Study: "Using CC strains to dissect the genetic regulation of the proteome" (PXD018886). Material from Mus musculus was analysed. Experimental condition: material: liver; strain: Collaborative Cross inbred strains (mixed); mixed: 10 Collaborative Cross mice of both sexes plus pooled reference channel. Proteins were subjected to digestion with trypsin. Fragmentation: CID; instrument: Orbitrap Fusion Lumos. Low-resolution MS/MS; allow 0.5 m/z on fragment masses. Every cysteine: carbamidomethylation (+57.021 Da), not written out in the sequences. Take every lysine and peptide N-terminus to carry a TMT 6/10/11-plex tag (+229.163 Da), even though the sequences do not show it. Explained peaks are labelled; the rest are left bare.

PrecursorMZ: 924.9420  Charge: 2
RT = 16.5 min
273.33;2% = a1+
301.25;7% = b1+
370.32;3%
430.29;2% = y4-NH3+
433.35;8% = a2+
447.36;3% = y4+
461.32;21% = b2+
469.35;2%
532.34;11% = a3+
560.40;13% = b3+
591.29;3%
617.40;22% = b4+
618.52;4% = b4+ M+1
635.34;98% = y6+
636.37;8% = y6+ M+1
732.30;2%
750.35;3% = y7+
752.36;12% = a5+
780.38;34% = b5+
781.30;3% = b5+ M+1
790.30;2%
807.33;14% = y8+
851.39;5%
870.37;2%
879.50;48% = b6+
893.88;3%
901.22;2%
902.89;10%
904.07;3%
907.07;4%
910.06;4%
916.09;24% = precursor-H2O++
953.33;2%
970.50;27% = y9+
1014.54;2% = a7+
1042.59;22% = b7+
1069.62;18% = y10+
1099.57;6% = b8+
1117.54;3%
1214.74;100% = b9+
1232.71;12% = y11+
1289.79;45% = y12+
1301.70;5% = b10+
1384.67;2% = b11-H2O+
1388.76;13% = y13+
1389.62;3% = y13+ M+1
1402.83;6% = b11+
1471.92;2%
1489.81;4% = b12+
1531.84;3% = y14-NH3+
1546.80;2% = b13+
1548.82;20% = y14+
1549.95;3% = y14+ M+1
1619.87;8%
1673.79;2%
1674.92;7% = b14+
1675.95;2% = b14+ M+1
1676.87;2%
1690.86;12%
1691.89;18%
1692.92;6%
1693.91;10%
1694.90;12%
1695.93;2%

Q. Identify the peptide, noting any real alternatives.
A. ACVGYVYGDSTSGQR, very strong, 99%